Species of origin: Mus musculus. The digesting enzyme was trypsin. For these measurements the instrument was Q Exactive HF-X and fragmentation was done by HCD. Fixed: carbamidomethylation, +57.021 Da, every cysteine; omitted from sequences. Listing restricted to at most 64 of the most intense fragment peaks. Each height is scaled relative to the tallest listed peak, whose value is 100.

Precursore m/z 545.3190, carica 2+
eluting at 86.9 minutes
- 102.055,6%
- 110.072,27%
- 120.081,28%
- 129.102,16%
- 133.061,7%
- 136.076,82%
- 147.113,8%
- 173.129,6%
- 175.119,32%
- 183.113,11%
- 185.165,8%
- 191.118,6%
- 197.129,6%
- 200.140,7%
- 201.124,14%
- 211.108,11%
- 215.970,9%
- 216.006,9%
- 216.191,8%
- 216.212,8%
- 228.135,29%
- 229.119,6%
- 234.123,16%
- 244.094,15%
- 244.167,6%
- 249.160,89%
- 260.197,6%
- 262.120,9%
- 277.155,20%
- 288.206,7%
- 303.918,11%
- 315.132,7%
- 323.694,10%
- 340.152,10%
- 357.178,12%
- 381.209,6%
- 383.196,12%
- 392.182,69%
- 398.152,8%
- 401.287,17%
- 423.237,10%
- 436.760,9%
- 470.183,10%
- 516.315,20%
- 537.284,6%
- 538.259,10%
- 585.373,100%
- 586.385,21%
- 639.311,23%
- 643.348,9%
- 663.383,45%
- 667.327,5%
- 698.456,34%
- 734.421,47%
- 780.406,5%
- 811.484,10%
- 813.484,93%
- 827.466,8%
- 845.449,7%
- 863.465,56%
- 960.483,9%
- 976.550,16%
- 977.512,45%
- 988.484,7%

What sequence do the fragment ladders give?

The precursor sits at m/z 545.3190 with charge 2+, so the neutral mass is 1088.623 Da.

y series, reading in from the C-terminus, initial value water plus a proton (19.018):
y1 175.119: +156.101 = R
y2 288.206: +113.087 = L/I
y(n) 585.373: +297.167 = residues left unassigned
y(n) 698.456: +113.083 = L/I
y(n) 813.484: +115.028 = D
y(n) 976.550: +163.066 = Y
Whole peptide (MH+) minus the last y ion: 113.08 = L/I

The b ions, taken from the N-terminus, build up from a proton (1.007):
b2 277.155: +276.148 = a gap consistent with L/I + Y
b3 392.182: +115.027 = D

From these steps alone: LYDL[gap 297.167]LR. I and L are not distinguished.

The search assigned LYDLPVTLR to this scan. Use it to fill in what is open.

Gap 297.167 -> PVT (297.169)
Its calculated mass is 1088.623 Da, and the precursor gives 1088.623.

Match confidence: 99%
Peak annotations: 585.373 y5 | 813.484 y7 | 249.160 a2 | 136.076 imm. Y | 392.182 b3 | 698.456 y6 | 175.119 y1 | 277.155 b2 | 976.550 y8 | 201.124 int(VT) | 183.113 int(VT-H2O) | 288.206 y2 | 229.119 int(DL) | 173.129 int(VT-CO) | 197.129 int(PV)
Probably co-isolated: INEAFDLLR, charge 2, m/z 545.80; its peaks: 228.135 b2 | 357.178 b3 | 401.287 y3 | 516.315 y4 | 663.383 y5 | 734.421 y6 | 863.465 y7 | 977.512 y8